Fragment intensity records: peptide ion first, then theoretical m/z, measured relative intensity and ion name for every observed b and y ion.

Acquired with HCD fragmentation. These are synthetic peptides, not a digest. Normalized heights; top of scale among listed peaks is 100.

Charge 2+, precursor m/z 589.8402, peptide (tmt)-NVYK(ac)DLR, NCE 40
175.1190; 32.0 <y(1)>
288.2030; 100.0 <y(2)>
344.2131; 25.0 <b(1)>
403.2299; 1.0 <y(3)>
443.2816; 19.0 <b(2)>
573.3355; 1.0 <y(4)>
606.3448; 15.0 <b(3)>
736.3988; 2.0 <y(5)>
776.4504; 3.0 <b(4)>
835.4672; 1.0 <y(6)>
891.4774; 8.0 <b(5)>

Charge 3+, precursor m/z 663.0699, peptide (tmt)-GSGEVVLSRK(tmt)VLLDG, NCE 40
191.0663; 7.0 <y(2)>
287.1917; 14.0 <b(1)>
304.1503; 3.0 <y(3)>
374.2237; 9.0 <b(2)>
431.2452; 11.0 <b(3)>
515.3345; 19.0 <y(7)(2+)>
557.8245; 11.0 <b(9)(2+)>
558.8505; 3.0 <y(8)(2+)>
560.2878; 86.0 <b(4)>
615.3926; 5.0 <y(9)(2+)>
659.3562; 100.0 <b(5)>
664.9268; 4.0 <y(10)(2+)>
714.4610; 20.0 <y(11)(2+)>
736.4535; 4.0 <b(10)(2+)>
758.4246; 60.0 <b(6)>
785.9877; 3.0 <b(11)(2+)>
851.0090; 4.0 <y(14)(2+)>
871.5087; 15.0 <b(7)>
873.5607; 7.0 <y(6)>
958.5406; 6.0 <b(8)>
1114.6418; 4.0 <b(9)>
1116.6938; 5.0 <y(8)>
1229.7778; 4.0 <y(9)>
1328.8463; 3.0 <y(10)>

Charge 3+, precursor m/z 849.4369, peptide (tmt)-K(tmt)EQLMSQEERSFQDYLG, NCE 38
189.1234; 26.2 <y(2)>
294.2177; 11.9 <b(1)(2+)>
358.7390; 47.6 <b(2)(2+)>
422.7683; 97.6 <b(3)(2+)>
479.3103; 61.9 <b(4)(2+)>
544.8306; 45.2 <b(5)(2+)>
587.4281; 14.3 <b(1)>
588.3466; 19.1 <b(6)(2+)>
652.3759; 21.4 <b(7)(2+)>
716.4707; 11.9 <b(2)>
716.8972; 28.6 <b(8)(2+)>
781.4185; 21.4 <b(9)(2+)>
844.5293; 9.5 <b(3)>
859.4690; 7.1 <b(10)(2+)>
957.6133; 11.9 <b(4)>
976.5192; 7.1 <b(12)(2+)>
1040.5485; 7.1 <b(13)(2+)>
1088.6538; 7.1 <b(5)>
1098.0620; 100.0 <b(14)(2+)>
1114.5164; 11.9 <y(9)>
1179.5936; 9.5 <b(15)(2+)>
1458.6495; 9.5 <y(12)>

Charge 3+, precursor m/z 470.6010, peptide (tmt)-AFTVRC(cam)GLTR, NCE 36
175.1190; 100.0 <y(1)>
276.1666; 8.0 <y(2)>
301.2073; 20.0 <b(1)>
303.6550; 3.0 <y(5)(2+)>
389.2507; 5.0 <y(3)>
402.7501; 14.0 <b(5)(2+)>
431.2398; 6.0 <y(7)(2+)>
446.2722; 28.0 <y(4)>
448.2757; 31.0 <b(2)>
481.7636; 5.0 <y(8)(2+)>
482.7654; 4.0 <b(6)(2+)>
511.2762; 22.0 <b(7)(2+)>
549.3234; 57.0 <b(3)>
555.2979; 13.0 <y(9)(2+)>
567.8182; 25.0 <b(8)(2+)>
606.3028; 47.0 <y(5)>
618.3420; 26.0 <b(9)(2+)>
648.3918; 16.0 <b(4)>

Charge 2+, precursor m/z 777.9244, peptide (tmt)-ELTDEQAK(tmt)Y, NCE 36
182.0812; 8.3 <y(1)>
359.2128; 58.3 <b(1)>
472.2969; 25.0 <b(2)>
539.3391; 37.5 <y(2)>
573.3445; 20.8 <b(3)>
610.3762; 37.5 <y(3)>
687.3875; 41.7 <b(8)(2+)>
688.3715; 100.0 <b(4)>
738.4348; 25.0 <y(4)>
817.4141; 45.8 <b(5)>
867.4774; 58.3 <y(5)>
945.4727; 58.3 <b(6)>
982.5043; 29.2 <y(6)>
1016.5098; 41.7 <b(7)>
1083.5520; 25.0 <y(7)>
1196.6360; 20.8 <y(8)>